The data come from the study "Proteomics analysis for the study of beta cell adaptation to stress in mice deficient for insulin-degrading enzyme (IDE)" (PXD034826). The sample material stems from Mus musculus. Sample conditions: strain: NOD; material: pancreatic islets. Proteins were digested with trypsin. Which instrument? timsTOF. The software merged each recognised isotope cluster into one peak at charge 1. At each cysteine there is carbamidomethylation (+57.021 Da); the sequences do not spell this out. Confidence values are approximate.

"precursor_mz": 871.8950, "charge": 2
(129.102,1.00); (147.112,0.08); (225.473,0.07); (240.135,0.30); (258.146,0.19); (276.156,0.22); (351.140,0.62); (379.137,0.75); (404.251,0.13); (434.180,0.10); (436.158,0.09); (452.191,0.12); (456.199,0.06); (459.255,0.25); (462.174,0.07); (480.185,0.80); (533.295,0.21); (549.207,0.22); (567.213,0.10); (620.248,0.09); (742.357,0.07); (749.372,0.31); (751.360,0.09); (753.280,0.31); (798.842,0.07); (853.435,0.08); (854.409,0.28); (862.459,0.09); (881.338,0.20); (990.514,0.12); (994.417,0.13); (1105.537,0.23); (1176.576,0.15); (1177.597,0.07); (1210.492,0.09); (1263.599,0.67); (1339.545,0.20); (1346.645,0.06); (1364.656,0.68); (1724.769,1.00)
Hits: {"SDM[+15.9949]DVQKFNEEKEK": 0.90}
Chemical formula: C72H115N19O29S; Error: -4.3 ppm; Share of listed intensity explained: 21%; Backbone bonds with an ion: 4 of 13; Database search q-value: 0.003; Order not fixed by the main ion series: S1-E10
Fragment matches:
mz,ion
147.11,y1
276.16,y2
404.25,y3
533.30,y4
1210.49,b10
1339.55,b11
798.84,b13^2+
129.10,y1-H2O
258.15,y2-H2O